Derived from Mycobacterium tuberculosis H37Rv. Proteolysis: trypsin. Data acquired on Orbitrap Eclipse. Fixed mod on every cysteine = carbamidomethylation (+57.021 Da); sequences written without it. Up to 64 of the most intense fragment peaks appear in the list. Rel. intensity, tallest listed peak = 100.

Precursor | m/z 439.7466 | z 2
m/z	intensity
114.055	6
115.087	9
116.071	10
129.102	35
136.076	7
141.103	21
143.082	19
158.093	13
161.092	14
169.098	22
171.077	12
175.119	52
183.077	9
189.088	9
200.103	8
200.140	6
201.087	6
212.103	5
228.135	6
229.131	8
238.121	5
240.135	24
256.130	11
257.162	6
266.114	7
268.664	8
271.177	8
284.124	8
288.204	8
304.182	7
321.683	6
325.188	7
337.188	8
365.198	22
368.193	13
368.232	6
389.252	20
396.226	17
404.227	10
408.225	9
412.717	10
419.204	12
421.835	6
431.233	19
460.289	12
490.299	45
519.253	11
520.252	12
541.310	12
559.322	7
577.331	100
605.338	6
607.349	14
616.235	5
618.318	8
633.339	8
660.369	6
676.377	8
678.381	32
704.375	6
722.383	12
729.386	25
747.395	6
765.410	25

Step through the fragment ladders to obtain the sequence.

In neutral form, the 2+ precursor at m/z 439.7466 has a mass of 877.479 Da.

The y series is read from the C-terminus and starts from water plus a proton (19.018):
y1 175.119: +156.101 = R
y ion 460.289: +285.170 = residues left unassigned
y ion 722.383: +262.094 = possibly D + F, or M + M (order not shown)
Delta (MH+ - last y): 156.10 = R

b ladder, starting at 1.007 for a proton, read from the N-terminus:
b ion 419.204: +418.197 = residues left unassigned
b ion 520.252: +101.048 = T
b ion 633.339: +113.087 = L/I
b ion 704.375: +71.036 = A
Gap between the last b ion and the whole peptide (MH+, less water): 156.10 = R

The steps fix R{262.094}TLAR, where a mass stands for residues that they leave open. I and L are not distinguished.

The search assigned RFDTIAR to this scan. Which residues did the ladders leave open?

Gap 262.094 -> FD (262.095)
Total: 877.477 Da calculated, 877.479 Da from the precursor.

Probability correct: 99%
Ion assignments:
- 158.093: y(1)-NH3
- 175.119: y(1)
- 229.131: y(2)-NH3
- 419.204: b(3)
- 431.233: p-NH3 2+
- 460.289: y(4)
- 520.252: b(4)
- 605.338: a(5)
- 633.339: b(5)
- 676.377: a(6)
- 704.375: b(6)
- 722.383: y(6)